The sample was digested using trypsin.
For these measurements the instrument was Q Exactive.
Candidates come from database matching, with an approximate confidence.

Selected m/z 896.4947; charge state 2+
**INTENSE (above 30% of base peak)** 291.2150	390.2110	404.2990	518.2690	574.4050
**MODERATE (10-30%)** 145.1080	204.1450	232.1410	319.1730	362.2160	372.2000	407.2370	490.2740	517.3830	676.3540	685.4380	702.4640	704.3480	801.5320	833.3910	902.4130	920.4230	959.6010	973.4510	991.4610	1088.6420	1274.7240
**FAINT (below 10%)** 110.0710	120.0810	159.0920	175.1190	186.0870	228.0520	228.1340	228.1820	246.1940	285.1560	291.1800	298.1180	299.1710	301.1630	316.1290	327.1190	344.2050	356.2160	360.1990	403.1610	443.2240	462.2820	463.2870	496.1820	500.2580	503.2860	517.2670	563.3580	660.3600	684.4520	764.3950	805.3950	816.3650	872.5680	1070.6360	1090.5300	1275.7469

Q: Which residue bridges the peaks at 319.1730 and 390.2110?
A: A difference of 71.0380 is observed; it matches alanine (A), residue mass 71.0371.

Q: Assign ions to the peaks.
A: y1 +K[+144.1021] (291.2150); y2 +L (404.2990); y3 +L (517.3830); y4 +G (574.4050); y5 +Q (702.4640); y6 +V (801.5320); y7 +A (872.5680); y8 +S (959.6010); y9 +E (1088.6420); y10 +W (1274.7240); b1 +[+144.1021]-S (232.1410); b2 +S (319.1730); b3 +A (390.2110); b4 +Q (518.2690); b5 +W (704.3480); b6 +E (833.3910); b7 +S (920.4230); b8 +A (991.4610); b9 +V (1090.5300); y5-NH3 (685.4380); y9-H2O (1070.6360); b2-H2O (301.1630); b3-H2O (372.2000); b4-H2O (500.2580); b6-NH3 (816.3650); b7-H2O (902.4130); b8-H2O (973.4510); a1 (204.1450); a2 (291.1800); a3 (362.2160); a4 (490.2740); a5 (676.3540); a6 (805.3950); int QG (186.0870); int VQ (228.1340); int VQG (285.1560); int WE-H2O (298.1180); int AVQ (299.1710); int WE (316.1290); int WES (403.1610); imm. W (159.0920); intact tag (145.1080)

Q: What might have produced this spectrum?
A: [+144.1021]-SSAQWESAVQGLLK[+144.1021]
ID confidence: 0.99

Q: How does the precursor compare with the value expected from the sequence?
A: The error is -1.2 ppm relative to the theoretical m/z of 896.4958.